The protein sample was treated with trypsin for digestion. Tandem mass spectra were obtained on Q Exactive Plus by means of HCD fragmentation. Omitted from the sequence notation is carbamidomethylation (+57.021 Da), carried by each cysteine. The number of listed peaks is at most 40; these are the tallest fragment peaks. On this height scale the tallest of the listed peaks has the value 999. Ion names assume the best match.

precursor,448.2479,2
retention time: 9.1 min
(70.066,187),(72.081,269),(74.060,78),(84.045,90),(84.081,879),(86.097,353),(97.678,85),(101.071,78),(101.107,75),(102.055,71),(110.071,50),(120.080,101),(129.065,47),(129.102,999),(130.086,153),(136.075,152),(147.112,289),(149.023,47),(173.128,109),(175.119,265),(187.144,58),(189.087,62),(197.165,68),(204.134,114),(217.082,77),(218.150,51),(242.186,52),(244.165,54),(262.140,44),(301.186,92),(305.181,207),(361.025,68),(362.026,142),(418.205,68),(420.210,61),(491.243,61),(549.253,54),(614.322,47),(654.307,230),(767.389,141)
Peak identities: 74.060 imm(T) | 84.081 imm(K-NH3) | 86.097 imm(L/I) | 101.107 a1+ | 129.102 y1-H2O+ | 130.086 y1-NH3+ | 136.075 imm(Y) | 147.112 y1+ | 204.134 y2+ | 242.186 b2+ | 305.181 y3+ | 420.210 y4+ | 491.243 y5+ | 654.307 y6+ | 767.389 y7+
Match: KLYAN[+0.9840]TGK
Confidence: 98%
Alternatives: none
Mods: deamidation on N5 | Elemental formula: C40H66N10O13 | Matched intensity: 63%